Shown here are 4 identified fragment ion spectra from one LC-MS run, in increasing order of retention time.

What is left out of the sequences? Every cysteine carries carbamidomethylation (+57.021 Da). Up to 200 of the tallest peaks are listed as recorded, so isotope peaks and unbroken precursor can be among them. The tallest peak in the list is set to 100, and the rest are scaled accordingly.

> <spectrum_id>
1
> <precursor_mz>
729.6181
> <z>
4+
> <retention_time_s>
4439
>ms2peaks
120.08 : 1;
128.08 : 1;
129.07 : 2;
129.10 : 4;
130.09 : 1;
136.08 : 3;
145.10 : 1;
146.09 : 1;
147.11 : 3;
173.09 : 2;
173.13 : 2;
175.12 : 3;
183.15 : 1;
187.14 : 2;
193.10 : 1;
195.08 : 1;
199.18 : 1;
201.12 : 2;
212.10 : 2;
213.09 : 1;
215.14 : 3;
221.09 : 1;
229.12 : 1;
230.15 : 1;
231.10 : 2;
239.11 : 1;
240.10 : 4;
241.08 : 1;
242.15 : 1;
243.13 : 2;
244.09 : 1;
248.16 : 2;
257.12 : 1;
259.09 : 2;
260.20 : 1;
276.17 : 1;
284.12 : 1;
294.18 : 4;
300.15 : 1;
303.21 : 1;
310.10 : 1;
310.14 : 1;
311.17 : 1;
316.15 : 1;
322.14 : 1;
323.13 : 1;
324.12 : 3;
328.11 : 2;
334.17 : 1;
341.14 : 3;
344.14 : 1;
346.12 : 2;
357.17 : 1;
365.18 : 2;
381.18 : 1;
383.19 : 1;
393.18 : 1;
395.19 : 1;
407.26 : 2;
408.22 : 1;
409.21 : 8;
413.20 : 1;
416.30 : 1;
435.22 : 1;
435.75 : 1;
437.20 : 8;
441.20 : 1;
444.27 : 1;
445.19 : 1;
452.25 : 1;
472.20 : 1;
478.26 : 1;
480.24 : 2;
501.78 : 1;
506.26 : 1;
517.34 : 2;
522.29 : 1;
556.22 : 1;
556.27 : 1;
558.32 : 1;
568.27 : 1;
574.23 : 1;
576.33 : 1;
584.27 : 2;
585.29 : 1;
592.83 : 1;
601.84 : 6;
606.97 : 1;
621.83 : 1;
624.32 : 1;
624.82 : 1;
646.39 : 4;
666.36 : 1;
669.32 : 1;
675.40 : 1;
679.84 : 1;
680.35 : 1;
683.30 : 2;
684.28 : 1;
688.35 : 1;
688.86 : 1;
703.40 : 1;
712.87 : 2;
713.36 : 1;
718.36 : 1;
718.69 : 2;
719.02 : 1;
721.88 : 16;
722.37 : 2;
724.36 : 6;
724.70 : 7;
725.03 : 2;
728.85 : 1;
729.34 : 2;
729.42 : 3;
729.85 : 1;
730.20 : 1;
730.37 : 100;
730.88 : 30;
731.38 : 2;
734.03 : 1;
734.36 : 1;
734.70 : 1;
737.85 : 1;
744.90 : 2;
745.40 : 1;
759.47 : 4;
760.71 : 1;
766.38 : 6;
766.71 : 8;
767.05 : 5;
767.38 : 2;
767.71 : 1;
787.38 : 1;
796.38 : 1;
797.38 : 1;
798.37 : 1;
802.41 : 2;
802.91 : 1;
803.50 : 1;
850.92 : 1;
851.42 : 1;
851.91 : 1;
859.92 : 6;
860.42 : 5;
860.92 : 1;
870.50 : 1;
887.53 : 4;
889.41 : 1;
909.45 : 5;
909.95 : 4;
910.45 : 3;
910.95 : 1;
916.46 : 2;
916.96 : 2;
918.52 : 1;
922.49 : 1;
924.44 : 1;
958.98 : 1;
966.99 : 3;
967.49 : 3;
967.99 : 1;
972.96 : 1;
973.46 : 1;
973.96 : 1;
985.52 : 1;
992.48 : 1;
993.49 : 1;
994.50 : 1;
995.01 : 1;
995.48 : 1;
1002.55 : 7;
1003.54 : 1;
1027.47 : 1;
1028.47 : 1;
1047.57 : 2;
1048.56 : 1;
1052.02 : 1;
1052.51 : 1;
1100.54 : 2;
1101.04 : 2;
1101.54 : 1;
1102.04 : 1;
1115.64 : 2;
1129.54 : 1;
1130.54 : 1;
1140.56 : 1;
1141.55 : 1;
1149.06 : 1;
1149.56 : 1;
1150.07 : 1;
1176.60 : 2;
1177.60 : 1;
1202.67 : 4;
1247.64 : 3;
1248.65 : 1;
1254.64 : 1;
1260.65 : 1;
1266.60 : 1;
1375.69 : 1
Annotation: imm F (120.08), y1-18 (129.10), y1-17 (130.09), imm Y (136.08), a2 (145.10), y1 (147.11), b2 (173.09), b3-18 (212.10), y2 (260.20), a4 (365.18), b4 (393.18), a5 (478.26), b5 (506.26), y10-18^2+ (556.27), y12^2+ (669.32), y6 (703.40), y20^3+ (734.03), y20^3+ isotope (734.36), y20^3+ 2nd isotope (734.70), y13^2+ (737.85), y21^3+ (766.38), y21^3+ isotope (766.71), y21^3+ 2nd isotope (767.05), y21^3+ 3rd isotope (767.38), y16^2+ (909.45), y16^2+ isotope (909.95), y16^2+ 2nd isotope (910.45), y16^2+ 3rd isotope (910.95), y17^2+ (958.98), y9 (992.48), y9 isotope (993.49), y18^2+ (994.50), y18^2+ isotope (995.01), y19^2+ (1052.02), y20^2+ (1100.54), y20^2+ isotope (1101.04), y20^2+ 2nd isotope (1101.54), y20^2+ 3rd isotope (1102.04), y10 (1129.54), y10 isotope (1130.54), y21-17^2+ (1140.56), y21^2+ (1149.06), y21^2+ isotope (1149.56), y21^2+ 2nd isotope (1150.07), y11 (1266.60)
Possible sequences: {"ATGYILPPDAVPFVHAHHSSDVQSELK": 0.90}
PTMs: none
Theoretical neutral mass: 2914.4614 Da
Bonds covered: 17 of 26
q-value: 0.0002
Protein: Nebulin (Neb, A0A571BF58)
Position in protein: 4947-4973
Precursor neutral mass: 2914.443 Da
Order not shown by the fragments: A1-T2, G3-Y4, P12-V14, S19-D21, V22-E25

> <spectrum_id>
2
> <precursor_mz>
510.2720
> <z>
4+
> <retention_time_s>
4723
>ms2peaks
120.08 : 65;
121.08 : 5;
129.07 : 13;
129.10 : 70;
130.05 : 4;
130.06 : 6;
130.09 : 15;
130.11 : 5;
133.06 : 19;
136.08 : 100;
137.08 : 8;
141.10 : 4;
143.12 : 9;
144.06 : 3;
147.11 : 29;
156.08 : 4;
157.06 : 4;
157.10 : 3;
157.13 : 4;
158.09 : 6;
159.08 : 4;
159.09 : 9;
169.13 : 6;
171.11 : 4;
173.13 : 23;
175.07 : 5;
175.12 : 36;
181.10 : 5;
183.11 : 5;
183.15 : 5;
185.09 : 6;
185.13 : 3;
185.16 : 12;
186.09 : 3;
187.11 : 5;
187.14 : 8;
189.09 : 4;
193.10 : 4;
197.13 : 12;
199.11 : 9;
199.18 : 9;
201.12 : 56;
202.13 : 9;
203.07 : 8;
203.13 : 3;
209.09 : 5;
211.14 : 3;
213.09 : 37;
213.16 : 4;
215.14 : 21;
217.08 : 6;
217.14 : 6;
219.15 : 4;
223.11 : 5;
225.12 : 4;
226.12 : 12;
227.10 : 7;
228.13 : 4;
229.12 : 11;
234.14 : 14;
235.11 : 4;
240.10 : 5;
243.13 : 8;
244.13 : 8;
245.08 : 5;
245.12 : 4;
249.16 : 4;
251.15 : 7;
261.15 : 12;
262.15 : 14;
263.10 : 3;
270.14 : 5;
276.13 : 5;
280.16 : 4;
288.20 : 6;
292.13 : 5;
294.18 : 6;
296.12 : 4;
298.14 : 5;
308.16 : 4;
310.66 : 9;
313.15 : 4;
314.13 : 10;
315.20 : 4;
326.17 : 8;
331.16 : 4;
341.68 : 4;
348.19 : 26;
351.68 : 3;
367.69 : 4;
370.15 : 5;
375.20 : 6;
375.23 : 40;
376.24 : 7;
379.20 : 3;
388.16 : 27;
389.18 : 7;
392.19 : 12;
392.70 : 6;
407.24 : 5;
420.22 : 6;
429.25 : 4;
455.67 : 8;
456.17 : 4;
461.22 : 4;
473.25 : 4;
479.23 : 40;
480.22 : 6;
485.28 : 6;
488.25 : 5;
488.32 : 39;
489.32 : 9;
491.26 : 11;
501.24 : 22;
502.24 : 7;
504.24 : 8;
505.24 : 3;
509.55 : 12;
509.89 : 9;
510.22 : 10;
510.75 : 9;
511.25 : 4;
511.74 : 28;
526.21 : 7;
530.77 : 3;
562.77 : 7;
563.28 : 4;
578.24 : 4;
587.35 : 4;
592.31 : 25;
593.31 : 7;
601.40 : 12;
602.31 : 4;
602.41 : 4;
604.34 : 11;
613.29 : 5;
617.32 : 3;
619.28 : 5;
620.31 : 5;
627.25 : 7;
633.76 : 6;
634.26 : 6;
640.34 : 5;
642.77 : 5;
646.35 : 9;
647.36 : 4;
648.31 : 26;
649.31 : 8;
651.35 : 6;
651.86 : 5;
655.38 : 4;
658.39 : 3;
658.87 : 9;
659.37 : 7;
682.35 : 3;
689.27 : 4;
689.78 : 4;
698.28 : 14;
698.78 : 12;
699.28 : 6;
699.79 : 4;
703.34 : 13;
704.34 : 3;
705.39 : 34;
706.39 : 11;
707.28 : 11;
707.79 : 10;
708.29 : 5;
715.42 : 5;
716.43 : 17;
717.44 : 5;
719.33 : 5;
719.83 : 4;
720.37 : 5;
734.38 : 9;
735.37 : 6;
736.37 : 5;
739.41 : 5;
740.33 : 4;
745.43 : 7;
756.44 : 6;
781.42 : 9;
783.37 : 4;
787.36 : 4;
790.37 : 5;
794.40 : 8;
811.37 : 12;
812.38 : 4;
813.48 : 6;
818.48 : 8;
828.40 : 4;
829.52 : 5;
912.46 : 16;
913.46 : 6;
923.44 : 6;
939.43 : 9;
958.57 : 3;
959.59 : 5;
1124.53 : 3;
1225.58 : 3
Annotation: y1-17 (158.09), y1 (175.12), b2-18 (226.12), b2-17 (227.10), b2 (244.13), y2-17 (245.12), y2 (262.15), b6^2+ (341.68), y3 (375.23), y3 isotope (376.24), y7^2+ (407.24), y4 (488.32), y4 isotope (489.32), b10^2+ (562.77), b10^2+ isotope (563.28), y5 (601.40), y5 isotope (602.41), b11^2+ (613.29), y11-18^2+ (620.31), b6 (682.35), y6 (716.43), y6 isotope (717.44), b13^2+ (719.33), b13^2+ isotope (719.83), b7 (781.42), y7 (813.48), b8 (912.46), b8 isotope (913.46), b10 (1124.53), b11 (1225.58)
Possible sequences: {"DKTSIHVMPDTPDILLSR": 0.98}
PTMs: none
Theoretical neutral mass: 2037.0565 Da
Bonds covered: 12 of 17
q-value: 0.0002
Protein: Nebulin (Neb, A0A571BF58)
Position in protein: 1751-1768
Precursor neutral mass: 2037.059 Da
Order not shown by the fragments: D1-K2, T3-H6, P9-D10
Probable second peptide in the scan: SYHIFYQIMSNK [z=3] - y1 (147.11), y2 (261.15), y3 (348.19), b3 (388.16), y4 (479.23), b4 (501.24), y5 (592.31), b5 (648.31), y6 (720.37), b6 (811.37), b7 (939.43)

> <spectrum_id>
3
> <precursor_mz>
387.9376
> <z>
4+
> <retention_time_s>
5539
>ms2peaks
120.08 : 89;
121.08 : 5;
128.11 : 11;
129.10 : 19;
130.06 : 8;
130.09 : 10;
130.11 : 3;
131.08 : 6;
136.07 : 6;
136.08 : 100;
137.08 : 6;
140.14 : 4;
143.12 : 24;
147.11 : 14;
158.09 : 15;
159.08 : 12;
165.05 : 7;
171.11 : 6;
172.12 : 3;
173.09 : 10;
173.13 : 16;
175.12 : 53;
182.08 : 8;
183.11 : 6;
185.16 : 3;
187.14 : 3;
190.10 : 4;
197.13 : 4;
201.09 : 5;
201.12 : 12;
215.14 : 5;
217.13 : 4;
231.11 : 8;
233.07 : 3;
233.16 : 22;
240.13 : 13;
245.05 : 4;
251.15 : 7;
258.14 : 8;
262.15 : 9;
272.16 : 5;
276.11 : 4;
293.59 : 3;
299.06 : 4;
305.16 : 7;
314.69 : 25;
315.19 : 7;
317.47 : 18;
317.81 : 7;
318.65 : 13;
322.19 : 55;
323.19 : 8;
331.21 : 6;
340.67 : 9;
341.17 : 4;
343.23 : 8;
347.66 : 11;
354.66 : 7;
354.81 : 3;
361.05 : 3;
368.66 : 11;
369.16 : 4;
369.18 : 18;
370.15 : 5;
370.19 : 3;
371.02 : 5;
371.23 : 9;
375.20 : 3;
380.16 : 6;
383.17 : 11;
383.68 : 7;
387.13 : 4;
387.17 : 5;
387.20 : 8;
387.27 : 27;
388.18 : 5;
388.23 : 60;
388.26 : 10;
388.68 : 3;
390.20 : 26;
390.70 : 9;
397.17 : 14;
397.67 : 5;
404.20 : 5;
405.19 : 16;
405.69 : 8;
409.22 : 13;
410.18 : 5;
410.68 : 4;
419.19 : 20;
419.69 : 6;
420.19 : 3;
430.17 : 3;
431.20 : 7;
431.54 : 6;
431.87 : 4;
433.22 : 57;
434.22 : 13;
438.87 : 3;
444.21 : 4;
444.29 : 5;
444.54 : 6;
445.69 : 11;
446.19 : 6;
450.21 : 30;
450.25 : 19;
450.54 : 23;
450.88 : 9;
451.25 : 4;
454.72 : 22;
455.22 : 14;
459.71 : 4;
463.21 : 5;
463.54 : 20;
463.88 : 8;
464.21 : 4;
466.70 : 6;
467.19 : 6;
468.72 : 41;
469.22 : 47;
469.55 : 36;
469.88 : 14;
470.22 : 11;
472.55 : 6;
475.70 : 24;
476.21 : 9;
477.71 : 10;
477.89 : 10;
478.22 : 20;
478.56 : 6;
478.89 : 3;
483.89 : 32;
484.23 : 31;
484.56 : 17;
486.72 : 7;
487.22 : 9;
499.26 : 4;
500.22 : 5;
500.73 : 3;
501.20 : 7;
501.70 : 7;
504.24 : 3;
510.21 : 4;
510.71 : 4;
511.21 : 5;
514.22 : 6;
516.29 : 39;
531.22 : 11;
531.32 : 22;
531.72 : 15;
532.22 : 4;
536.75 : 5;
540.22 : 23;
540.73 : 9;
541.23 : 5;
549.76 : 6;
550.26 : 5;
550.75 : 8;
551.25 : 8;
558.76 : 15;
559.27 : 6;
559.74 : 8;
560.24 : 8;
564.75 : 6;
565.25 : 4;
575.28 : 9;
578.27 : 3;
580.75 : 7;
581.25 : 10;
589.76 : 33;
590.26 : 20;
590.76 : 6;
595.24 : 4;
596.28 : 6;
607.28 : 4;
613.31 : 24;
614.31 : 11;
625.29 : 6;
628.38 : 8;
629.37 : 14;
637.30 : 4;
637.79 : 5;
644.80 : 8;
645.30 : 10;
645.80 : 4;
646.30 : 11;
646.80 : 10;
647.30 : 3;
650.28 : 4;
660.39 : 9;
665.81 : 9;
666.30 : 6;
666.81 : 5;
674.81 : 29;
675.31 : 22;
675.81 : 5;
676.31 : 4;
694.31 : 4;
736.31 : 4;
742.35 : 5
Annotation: imm F (120.08), imm F isotope (121.08), imm Y (136.08), imm Y isotope (137.08), y1-17 (158.09), a2 (173.13), y1 (175.12), b2-18 (183.11), b2 (201.12), b3-18 (240.13), b3 (258.14), internal TGL (272.16), y2-17 (305.16), y2 (322.19), y2 isotope (323.19), a4 (343.23), b4 (371.23), y3-18 (433.22), y3-18 isotope (434.22), b5-18 (516.29), y9-18^2+ (580.75), y9-17^2+ (581.25), y9^2+ (589.76), y9^2+ isotope (590.26), y9^2+ 2nd isotope (590.76), y4-18 (596.28), y10-18^2+ (637.30), y10-17^2+ (637.79), y10^2+ (646.30), y10^2+ isotope (646.80), y10^2+ 2nd isotope (647.30), y11-18^2+ (665.81), y11-18^2+ isotope (666.30), y11-18^2+ 2nd isotope (666.81), y11^2+ (674.81), y11^2+ isotope (675.31), y11^2+ 2nd isotope (675.81), y11^2+ 3rd isotope (676.31)
Possible sequences: {"VTGLYEGNTYEFR": 0.90}
PTMs: none
Theoretical neutral mass: 1547.7256 Da
Bonds covered: 5 of 12
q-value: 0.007
Protein: Titin (Ttn, A2ASS6)
Position in protein: 19553-19565
Precursor neutral mass: 1547.721 Da
Order not shown by the fragments: V1-T2, Y5-E11

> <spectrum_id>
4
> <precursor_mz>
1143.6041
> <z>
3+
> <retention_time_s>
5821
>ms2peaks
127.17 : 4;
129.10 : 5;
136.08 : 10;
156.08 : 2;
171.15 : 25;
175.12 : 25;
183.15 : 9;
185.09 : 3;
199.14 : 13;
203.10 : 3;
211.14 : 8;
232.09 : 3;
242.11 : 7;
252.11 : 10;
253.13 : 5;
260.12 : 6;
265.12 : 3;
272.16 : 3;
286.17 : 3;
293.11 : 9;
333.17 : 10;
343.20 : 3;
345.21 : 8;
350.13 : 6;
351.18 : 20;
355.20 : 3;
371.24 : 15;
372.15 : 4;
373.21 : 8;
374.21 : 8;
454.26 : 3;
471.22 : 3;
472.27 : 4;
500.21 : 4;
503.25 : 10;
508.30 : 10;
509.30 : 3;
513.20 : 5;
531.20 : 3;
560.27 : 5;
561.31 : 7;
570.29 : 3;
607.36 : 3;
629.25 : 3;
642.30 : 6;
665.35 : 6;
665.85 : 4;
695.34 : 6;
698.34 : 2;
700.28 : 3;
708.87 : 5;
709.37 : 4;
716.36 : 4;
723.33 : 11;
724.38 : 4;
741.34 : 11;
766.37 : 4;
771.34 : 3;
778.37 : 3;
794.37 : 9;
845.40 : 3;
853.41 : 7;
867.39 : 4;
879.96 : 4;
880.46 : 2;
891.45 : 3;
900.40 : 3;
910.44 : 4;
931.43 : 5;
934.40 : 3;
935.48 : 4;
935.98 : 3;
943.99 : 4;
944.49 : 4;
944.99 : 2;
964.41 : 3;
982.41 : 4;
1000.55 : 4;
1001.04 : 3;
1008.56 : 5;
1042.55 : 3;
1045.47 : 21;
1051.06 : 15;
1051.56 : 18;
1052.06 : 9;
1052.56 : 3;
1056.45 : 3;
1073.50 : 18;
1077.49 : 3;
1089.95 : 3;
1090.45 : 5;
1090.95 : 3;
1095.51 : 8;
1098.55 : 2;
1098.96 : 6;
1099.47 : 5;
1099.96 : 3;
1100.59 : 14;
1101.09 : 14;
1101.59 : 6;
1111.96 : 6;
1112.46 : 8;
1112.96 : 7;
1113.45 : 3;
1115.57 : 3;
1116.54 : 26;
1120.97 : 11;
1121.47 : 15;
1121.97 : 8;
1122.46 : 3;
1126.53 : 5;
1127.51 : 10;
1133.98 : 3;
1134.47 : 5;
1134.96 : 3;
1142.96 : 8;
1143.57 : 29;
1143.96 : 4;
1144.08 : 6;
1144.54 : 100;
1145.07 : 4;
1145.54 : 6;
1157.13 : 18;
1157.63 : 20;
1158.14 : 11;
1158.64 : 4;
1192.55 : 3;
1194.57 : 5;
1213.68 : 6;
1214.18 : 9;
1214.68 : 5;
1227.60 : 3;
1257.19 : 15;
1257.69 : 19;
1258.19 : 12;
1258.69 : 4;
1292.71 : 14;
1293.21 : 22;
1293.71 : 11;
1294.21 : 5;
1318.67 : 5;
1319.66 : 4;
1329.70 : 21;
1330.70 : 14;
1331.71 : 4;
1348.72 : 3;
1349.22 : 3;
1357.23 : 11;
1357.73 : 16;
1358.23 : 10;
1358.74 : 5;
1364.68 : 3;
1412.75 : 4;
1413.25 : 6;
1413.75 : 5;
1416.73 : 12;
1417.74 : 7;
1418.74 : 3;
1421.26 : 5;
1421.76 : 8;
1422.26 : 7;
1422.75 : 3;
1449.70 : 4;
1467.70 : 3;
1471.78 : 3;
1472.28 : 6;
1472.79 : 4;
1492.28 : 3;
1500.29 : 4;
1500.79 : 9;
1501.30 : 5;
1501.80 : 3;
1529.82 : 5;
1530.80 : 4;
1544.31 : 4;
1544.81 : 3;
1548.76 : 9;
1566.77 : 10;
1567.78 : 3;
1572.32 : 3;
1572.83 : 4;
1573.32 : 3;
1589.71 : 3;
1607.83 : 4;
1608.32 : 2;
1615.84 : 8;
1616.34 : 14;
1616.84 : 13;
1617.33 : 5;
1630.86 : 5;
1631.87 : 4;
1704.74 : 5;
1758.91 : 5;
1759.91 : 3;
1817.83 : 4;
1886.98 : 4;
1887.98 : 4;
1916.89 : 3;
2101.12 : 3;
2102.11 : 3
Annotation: a2 (171.15), y1 (175.12), internal SP (185.09), b2 (199.14), internal SGS (232.09), internal ASI (272.16), b3 (286.17), b4 (343.20), y3 (371.24), y4 (508.30), y4 isotope (509.30), b7-18 (570.29), y5 (607.36), y12^2+ (665.35), y12^2+ isotope (665.85), b8-18 (698.34), y13^2+ (708.87), y13^2+ isotope (709.37), b8 (716.36), b9 (845.40), y16^2+ (879.96), y16^2+ isotope (880.46), y17-17^2+ (935.48), y17-17^2+ isotope (935.98), y17^2+ (943.99), y17^2+ isotope (944.49), y17^2+ 2nd isotope (944.99), y9 (1008.56), y19-17^2+ (1042.55), y19^2+ (1051.06), y19^2+ isotope (1051.56), y19^2+ 2nd isotope (1052.06), y19^2+ 3rd isotope (1052.56), b12-18 (1098.55), y20^2+ (1100.59), y20^2+ isotope (1101.09), y20^2+ 2nd isotope (1101.59), b12 (1116.54), y21^2+ (1157.13), y21^2+ isotope (1157.63), y21^2+ 2nd isotope (1158.14), y21^2+ 3rd isotope (1158.64), y22^2+ (1213.68), y22^2+ isotope (1214.18), y22^2+ 2nd isotope (1214.68), y23^2+ (1257.19), y23^2+ isotope (1257.69), y23^2+ 2nd isotope (1258.19), y23^2+ 3rd isotope (1258.69), y24^2+ (1292.71), y24^2+ isotope (1293.21), y24^2+ 2nd isotope (1293.71), y24^2+ 3rd isotope (1294.21), b26^2+ (1318.67), y12 (1329.70), y12 isotope (1330.70), y12 2nd isotope (1331.71), y25-17^2+ (1348.72), y25-17^2+ isotope (1349.22), y25^2+ (1357.23), y25^2+ isotope (1357.73), y25^2+ 2nd isotope (1358.23), y25^2+ 3rd isotope (1358.74), y26-17^2+ (1412.75), y26-17^2+ isotope (1413.25), y26-17^2+ 2nd isotope (1413.75), y13 (1416.73), y13 isotope (1417.74), y13 2nd isotope (1418.74), y26^2+ (1421.26), y26^2+ isotope (1421.76), y26^2+ 2nd isotope (1422.26), y26^2+ 3rd isotope (1422.75), y27^2+ (1471.78), y27^2+ isotope (1472.28), y27^2+ 2nd isotope (1472.79), y28^2+ (1500.29), y28^2+ isotope (1500.79), y28^2+ 2nd isotope (1501.30), y28^2+ 3rd isotope (1501.80), y14 (1529.82), y30^2+ (1572.32), y30^2+ isotope (1572.83), y30^2+ 2nd isotope (1573.32), y31^2+ (1615.84), y31^2+ isotope (1616.34), y31^2+ 2nd isotope (1616.84), y31^2+ 3rd isotope (1617.33), y15 (1630.86), y15 isotope (1631.87), y16 (1758.91), y16 isotope (1759.91), y17 (1886.98), y17 isotope (1887.98), y19 (2101.12), y19 isotope (2102.11)
Possible sequences: {"VVSGSGTQEASILVTIQQTLSPSHSQSVVHPVR": 0.99}
PTMs: none
Theoretical neutral mass: 3427.8059 Da
Bonds covered: 25 of 32
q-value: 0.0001
Protein: Basement membrane-specific heparan sulfate proteoglycan core protein (Hspg2, E9PZ16)
Position in protein: 2503-2535
Precursor neutral mass: 3427.790 Da
Order not shown by the fragments: T15-I16, P22-H24, S25-Q26, S27-V28, P31-V32

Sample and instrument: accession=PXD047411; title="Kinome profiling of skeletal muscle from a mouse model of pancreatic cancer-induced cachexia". Sample from Mus musculus. The study examines how pancreatic cancer-induced cachexia changes the active kinome of skeletal muscle. Mice received orthotopic pancreatic cancer cells or a sham surgery. Quadriceps muscle was collected when tumour-bearing mice showed cachexia and was profiled by kinase inhibitor bead enrichment and LC-MS/MS. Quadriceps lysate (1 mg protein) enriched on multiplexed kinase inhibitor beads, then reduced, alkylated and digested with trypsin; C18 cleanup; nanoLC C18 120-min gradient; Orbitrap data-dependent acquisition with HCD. Proteins were subjected to digestion with trypsin. The mass spectrometer used was Q Exactive HF, with HCD as the fragmentation method.